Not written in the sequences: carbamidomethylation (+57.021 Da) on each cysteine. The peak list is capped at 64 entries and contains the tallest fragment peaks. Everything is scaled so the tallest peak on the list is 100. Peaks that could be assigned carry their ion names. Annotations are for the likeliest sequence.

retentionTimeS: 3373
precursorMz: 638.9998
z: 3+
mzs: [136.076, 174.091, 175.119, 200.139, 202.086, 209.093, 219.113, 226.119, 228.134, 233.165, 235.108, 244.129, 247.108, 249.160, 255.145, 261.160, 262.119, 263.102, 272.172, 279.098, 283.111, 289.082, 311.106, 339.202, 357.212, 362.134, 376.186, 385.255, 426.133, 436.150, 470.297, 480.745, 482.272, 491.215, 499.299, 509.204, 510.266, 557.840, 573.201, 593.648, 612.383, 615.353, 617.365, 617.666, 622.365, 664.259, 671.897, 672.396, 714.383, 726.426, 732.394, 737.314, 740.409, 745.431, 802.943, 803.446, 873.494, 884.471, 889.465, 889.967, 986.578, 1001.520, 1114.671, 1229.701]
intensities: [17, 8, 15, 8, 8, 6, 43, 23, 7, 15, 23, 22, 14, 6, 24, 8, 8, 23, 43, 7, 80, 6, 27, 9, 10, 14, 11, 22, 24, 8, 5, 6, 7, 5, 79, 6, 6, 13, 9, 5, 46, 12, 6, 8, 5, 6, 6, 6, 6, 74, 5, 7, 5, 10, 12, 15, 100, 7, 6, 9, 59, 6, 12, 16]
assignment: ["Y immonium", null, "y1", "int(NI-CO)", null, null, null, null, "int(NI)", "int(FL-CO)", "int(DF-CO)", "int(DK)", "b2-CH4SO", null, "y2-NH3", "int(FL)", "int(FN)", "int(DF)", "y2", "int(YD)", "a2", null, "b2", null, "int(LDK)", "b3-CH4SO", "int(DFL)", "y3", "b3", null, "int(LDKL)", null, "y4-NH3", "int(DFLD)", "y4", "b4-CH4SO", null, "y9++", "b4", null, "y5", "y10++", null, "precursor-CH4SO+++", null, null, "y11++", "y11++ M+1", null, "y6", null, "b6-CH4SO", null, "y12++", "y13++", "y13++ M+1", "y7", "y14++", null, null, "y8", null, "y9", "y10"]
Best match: M(ox)YDFLDKLFNINLPR - 0.99
PTMs: oxidation on M1
Elemental formula: C89H135N21O24S
Calculated monoisotopic mass: 1913.9710 Da
Precursor error: +3.5 ppm
Explained intensity: 83%
Cleavages seen: 14 of 14
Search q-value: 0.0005
Protein: Large ribosomal subunit protein uL5 (rplE, F4LSU7)
Protein positions: 96-110
Protein's organism: Tepidanaerobacter acetatoxydans
Order taken from the database: none

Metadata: Sample conditions: organism: SEM1b microbial consortium (Ruminiclostridium thermocellum, Coprothermobacter proteolyticus, Methanothermobacter thermautotrophicus and others); material: cells from culture; medium: spruce cellulose medium; time: 13 h. Proteins were cut into peptides with trypsin. Acquisition details: instrument Q Exactive, fragmentation HCD.